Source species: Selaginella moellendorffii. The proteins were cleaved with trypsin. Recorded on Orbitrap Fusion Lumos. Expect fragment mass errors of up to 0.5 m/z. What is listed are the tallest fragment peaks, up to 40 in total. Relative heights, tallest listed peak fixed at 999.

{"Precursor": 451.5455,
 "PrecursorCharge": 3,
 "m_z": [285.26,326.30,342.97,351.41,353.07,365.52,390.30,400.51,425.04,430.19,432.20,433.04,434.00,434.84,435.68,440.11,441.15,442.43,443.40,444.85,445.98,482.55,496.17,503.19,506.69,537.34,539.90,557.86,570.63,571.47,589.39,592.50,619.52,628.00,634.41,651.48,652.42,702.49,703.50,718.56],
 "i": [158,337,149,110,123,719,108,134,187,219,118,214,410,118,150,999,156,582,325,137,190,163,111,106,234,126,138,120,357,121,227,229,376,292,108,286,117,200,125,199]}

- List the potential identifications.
  DRETSINM(ox)NTR, 95%

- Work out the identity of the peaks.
  y5++: 326.30
y3+: 390.30
precursor-H2O+++: 445.98
b8++: 482.55
y4+: 537.34
b5+: 589.39
y10++: 619.52
y5+: 651.48
y5+ 13C: 652.42
b6+: 702.49